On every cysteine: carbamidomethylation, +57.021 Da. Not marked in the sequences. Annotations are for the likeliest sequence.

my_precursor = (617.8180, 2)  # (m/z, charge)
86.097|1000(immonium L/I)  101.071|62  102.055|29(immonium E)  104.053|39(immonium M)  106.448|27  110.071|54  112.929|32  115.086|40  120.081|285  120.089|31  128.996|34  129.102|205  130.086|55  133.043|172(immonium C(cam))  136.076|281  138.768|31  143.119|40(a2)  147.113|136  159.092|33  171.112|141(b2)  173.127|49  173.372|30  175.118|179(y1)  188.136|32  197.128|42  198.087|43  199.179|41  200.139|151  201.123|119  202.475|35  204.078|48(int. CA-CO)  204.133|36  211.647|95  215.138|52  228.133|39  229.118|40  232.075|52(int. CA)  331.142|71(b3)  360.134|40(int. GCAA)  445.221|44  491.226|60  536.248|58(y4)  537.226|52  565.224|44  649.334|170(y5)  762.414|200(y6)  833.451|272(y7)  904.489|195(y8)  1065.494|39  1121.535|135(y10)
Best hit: IGCAALLETMR
Probability: 99%
Modified residues: only the fixed ones
Formula: C51H91N15O16S2
Precursor error: +0.4 ppm
Cleavages seen: 8 of 10
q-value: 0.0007
Observed mass: 1233.621 Da
Residues whose order the peaks leave open: E8-M10

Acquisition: Multi-omics study (metagenomics, metatranscriptomics, metabolomics and metaproteomics) of fecal microbiomes from people with Parkinson's disease, people with idiopathic REM sleep behaviour disorder (a prodrome of Parkinson's disease) and healthy controls. These runs are label-free metaproteomics of stool samples, aimed at functional differences of the gut microbiome between the groups. Fecal proteins reduced (DTT), alkylated (iodoacetamide), SP3 bead clean-up, trypsin digestion, two peptide elution fractions; nanoLC on Acclaim PepMap C18 coupled via TriVersa NanoMate to Q Exactive HF, full MS 350-1550 m/z at 120,000 resolution, label-free. Cleaved with trypsin. The peptides were measured on Q Exactive HF.